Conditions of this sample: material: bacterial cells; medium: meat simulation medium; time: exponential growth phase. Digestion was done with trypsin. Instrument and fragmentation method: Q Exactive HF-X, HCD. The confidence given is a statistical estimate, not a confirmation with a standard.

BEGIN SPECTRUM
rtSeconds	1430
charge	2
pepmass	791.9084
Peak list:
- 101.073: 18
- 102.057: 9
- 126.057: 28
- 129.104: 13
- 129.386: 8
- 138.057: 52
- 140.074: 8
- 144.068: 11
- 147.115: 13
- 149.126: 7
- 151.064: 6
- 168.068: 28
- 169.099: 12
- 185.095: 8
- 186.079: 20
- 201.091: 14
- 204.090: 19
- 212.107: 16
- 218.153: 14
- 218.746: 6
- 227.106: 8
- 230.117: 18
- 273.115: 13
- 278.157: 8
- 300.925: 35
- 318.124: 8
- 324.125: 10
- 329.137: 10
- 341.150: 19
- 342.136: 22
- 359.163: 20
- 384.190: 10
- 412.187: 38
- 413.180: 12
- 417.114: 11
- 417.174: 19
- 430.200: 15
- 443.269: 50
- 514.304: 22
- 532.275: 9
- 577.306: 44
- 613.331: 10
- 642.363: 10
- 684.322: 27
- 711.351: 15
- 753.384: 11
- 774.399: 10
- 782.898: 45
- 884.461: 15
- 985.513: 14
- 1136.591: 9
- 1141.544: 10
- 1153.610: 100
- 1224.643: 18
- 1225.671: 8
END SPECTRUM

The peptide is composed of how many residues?
15 residues.

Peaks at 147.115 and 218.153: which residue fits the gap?
The observed gap, 71.038, agrees with the residue mass of alanine (A), 71.037.

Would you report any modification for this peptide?
No, none to report.

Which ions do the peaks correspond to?
101.073 (a1), 102.057 (E immonium), 129.104 (y1-H2O), 147.115 (y1), 169.099 (int(AP)), 201.091 (int(EA)), 212.107 (b2-H2O), 218.153 (y2), 230.117 (b2), 341.150 (b3-H2O), 342.136 (b3-NH3), 359.163 (b3), 384.190 (int(PATN)), 412.187 (b4-H2O), 413.180 (b4-NH3), 430.200 (b4), 443.269 (y4), 514.304 (y5), 577.306 (y11++), 642.363 (y6), 753.384 (y7-NH3), 782.898 (precursor-H2O++), 884.461 (y8), 985.513 (y9), 1136.591 (y11-NH3), 1153.610 (y11), 1224.643 (y12)

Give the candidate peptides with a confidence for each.
QTEAPATNQQAPQAK
Estimated probability: 0.99

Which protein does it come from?
Cell division protein FtsZ (ftsZ, A0AAW9K2R4, Carnobacterium maltaromaticum), residues 344 to 358.

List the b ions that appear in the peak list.
b2, b3 and b4.

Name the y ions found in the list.
y1, y2, y4, y5, y6, y8, y9, y11 and y12.